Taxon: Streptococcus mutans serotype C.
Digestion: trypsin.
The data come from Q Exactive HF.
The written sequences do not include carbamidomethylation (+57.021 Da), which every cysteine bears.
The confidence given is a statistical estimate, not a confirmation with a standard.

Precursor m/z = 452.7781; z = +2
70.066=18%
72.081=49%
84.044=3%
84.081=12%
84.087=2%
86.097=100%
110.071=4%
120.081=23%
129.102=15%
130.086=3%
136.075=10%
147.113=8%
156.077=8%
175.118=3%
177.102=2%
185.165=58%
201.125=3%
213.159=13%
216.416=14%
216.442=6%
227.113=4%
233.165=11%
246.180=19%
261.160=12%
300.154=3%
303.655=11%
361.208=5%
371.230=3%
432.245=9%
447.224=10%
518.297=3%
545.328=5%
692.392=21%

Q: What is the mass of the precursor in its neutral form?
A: In daltons, 903.542, from (m/z − 1.00728) × 2.

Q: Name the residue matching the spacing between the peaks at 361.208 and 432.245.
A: The residue matching the gap of 71.037 is alanine (A), residue mass 71.037.

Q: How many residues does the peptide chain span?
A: 8 residues long.

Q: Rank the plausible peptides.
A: VIFLADVK
Match confidence: almost certain
Other contenders: none

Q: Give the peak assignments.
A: imm(L/I) 86.097 | a2 185.165 | imm(V) 72.081 | imm(F) 120.081 | y6 692.392 | y2 246.180 | y1-H2O 129.102 | b2 213.159 | IF internal 261.160 | imm(K-NH3) 84.081 | IF-CO internal 233.165 | FLAD internal 447.224 | y4 432.245 | y1 147.113 | y5 545.328 | y3 361.208 | y1-NH3 130.086 | LAD internal 300.154

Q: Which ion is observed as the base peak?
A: m/z 86.097 is imm(L/I): the immonium ion of leucine or isoleucine.

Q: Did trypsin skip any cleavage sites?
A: It has none.

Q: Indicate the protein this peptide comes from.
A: Large ribosomal subunit protein bL9 (rplI, Q8DRS8), residues 3 to 10.

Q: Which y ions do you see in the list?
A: y1, y2, y3, y4, y5 and y6.